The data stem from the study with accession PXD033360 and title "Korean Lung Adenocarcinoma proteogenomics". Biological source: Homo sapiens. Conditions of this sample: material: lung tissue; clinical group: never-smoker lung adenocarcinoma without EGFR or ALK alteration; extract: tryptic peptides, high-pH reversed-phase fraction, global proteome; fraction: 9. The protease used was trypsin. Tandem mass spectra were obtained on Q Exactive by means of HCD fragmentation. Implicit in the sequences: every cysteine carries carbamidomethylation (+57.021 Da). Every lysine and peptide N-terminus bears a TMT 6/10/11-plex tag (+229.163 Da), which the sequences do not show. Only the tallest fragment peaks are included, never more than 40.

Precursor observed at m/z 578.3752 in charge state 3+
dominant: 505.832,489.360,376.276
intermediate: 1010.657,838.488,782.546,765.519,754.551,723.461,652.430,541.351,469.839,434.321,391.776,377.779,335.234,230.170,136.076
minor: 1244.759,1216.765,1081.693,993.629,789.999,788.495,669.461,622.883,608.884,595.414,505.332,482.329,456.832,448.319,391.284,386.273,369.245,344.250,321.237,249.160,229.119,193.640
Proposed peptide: RILGLLDAYLK
Reliability: very high, 99%
Next best: none close
Modifications: only the fixed ones; Formula: C76[13C]8H143N17[15N]2O19; Monoisotopic mass: 1732.1017 Da; Bond coverage: 8 of 10; Organism: Homo sapiens
Peak labels:
mz,ion
505.832,b(7)^2+
376.276,y(1)
489.360,y(2)
652.430,y(3)
136.076,immonium Y
1010.657,b(7)
723.461,y(4)
230.170,whole tag
541.351,b(8)^2+
765.519,b(5)-17
838.488,y(5)
754.551,a(5)
782.546,b(5)
335.234,b(4)^2+
391.776,b(5)^2+
669.461,b(4)
482.329,b(2)-17
448.319,b(6)^2+
1081.693,b(8)
595.414,b(3)-17
993.629,b(7)-17
193.640,b(1)^2+
1216.765,a(9)
622.883,b(9)^2+
386.273,b(1)
608.884,y(9)-18^2+
1244.759,b(9)
229.119,internal-LD